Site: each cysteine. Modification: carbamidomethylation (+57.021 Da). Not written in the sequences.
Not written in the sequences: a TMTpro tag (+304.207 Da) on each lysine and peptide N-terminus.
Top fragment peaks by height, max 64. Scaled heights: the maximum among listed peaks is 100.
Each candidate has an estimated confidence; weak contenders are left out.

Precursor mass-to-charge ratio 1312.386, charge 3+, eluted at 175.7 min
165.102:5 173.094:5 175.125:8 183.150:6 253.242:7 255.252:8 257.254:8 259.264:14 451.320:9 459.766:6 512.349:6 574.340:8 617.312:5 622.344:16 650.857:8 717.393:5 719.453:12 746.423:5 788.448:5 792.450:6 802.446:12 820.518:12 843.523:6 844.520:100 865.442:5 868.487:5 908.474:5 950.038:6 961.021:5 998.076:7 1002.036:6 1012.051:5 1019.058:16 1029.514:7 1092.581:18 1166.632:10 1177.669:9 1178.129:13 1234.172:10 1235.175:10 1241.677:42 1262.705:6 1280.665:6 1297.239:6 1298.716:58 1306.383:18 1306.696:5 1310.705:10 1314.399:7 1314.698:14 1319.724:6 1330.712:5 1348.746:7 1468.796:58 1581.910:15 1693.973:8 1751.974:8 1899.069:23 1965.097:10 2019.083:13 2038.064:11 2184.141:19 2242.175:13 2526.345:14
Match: STLITDGSSPINLFNTAFGLLGLGPDGQPPAQK (fairly high)
PTMs: only the fixed ones | Formula: C165[13C]14H286N40[15N]4O54 | Cleavages seen: 11 of 32 | Precursor neutral mass: 3934.136 Da | Order not fixed by the main ion series: S1-I4, D6-S9, P10-A17, G19-L20, G22-L23, P25-Q28, P29-Q32
Annotated peaks: 451.320 -> y1, 844.520 -> y5, 1241.677 -> y9, 1298.716 -> y10, 1468.796 -> y12, 1581.910 -> y13, 1751.974 -> y15, 1899.069 -> y16, 950.038 -> y16 2+, 719.453 -> b4, 820.518 -> b5, 1166.632 -> b9, 2184.141 -> b18, 2019.083 -> b17-H2O, 1306.383 -> precursor-H2O 3+, 1306.696 -> precursor-NH3 3+, 173.094 -> TA internal

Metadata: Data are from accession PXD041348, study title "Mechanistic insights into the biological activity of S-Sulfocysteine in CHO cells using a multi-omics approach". Sample species: Cricetulus griseus. Protease used: trypsin. Instrument: timsTOF Pro.